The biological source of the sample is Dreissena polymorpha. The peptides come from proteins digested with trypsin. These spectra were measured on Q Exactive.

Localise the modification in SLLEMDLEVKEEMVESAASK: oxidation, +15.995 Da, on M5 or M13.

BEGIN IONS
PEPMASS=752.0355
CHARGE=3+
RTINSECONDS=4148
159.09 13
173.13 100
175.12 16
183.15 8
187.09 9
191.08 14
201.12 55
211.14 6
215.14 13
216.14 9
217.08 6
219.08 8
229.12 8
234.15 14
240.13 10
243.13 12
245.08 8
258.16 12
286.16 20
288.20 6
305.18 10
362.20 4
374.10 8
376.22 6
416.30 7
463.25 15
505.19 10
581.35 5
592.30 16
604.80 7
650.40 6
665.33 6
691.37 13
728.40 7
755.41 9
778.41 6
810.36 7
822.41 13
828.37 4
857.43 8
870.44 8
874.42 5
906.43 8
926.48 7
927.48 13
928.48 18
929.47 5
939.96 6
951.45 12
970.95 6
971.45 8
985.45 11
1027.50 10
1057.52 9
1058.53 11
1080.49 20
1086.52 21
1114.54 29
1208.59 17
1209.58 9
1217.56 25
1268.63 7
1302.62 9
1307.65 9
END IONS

The evidence from y8 at 822.41, y10 at 1080.49 and y11 at 1208.59 fits M5 and not M13. The modification is located at M5, i.e. SLLEM[Oxidation]DLEVKEEMVESAASK.

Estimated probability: 0.99
Peak assignments:
234.15 → y2
305.18 → y3
376.22 → y4
463.25 → y5
592.30 → y6
691.37 → y7
822.41 → y8
951.45 → y9
1080.49 → y10
1208.59 → y11
604.80 → y11²⁺
1307.65 → y12
906.43 → y16²⁺
970.95 → y17²⁺
1027.50 → y18²⁺
201.12 → b2
939.96 → b16²⁺
216.14 → y2-H2O
173.13 → a2
215.14 → int(LE-CO)
217.08 → int(ES)
229.12 → int(DL)
243.13 → int(LE)
971.45 → y17²⁺ iso1